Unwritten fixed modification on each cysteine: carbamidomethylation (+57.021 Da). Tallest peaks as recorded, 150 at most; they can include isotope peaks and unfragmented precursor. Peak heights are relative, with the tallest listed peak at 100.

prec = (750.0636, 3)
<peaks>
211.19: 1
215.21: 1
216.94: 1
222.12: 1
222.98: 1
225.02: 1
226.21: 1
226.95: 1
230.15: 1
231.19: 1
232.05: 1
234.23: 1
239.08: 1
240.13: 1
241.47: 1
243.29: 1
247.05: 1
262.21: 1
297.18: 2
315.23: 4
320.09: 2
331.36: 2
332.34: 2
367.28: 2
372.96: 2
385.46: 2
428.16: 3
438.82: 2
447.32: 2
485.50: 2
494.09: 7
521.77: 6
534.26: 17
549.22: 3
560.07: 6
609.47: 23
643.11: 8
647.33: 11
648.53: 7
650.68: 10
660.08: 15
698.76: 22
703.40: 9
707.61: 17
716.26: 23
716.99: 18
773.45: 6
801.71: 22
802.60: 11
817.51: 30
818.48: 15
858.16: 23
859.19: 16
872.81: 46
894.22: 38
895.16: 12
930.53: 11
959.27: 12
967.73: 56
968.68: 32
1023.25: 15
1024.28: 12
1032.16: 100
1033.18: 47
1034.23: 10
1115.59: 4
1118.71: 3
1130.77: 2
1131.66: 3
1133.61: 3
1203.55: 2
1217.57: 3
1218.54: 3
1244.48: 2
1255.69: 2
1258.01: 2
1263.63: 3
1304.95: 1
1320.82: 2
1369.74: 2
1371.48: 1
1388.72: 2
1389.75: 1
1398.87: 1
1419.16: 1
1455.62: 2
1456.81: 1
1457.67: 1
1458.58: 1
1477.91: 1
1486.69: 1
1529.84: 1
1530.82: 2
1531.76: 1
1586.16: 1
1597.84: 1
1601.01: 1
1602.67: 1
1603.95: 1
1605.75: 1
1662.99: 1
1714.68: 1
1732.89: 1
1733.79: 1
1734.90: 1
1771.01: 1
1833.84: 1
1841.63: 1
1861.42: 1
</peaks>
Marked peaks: b3-H2O+ (297.18) | y3+ (332.34) | y4+ (447.32) | y5+ (534.26) | b5+ (549.22) | b10++ (560.07) | b11++ (609.47) | y6+ (647.33) | b12++ (660.08) | b13-H2O++ (707.61) | b13++ (716.26) | b15++ (801.71) | y8+ (817.51) | y8+ iso1 (818.48) | b16++ (858.16) | y17++ (894.22) | y9+ (930.53) | b18++ (959.27) | y18++ (967.73) | b19++ or y19-H2O++ (1023.25) | y19++ (1032.16) | b10+ (1118.71) | b11+ (1217.57) | b11+ iso1 (1218.54)
Best candidate: GKEFSGRPQMVTLGLLSDQGK [99%]
Bond coverage: 12 of 20; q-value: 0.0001; Source protein: Steroid 17-alpha-hydroxylase/17,20 lyase (Cyp17a1, P27786); Position in protein: 90-110; Protein's organism: Mus musculus; Measured neutral mass: 2247.169 Da; Order not fixed by the main ion series: G1-K2, G6-M10, G14-L15, Q19-K21

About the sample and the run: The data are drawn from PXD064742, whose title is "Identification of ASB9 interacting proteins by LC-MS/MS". Sample organism: Mus musculus. Conditions of this sample: material: testis lysate; treatment: immunoprecipitation with anti-ASB9 antibody; extract: ASB9 immunoprecipitate, in-gel digest. Proteins were digested with trypsin. Tandem mass spectra were obtained on LTQ Orbitrap Velos. MS2 resolution: low (0.5 m/z tolerance).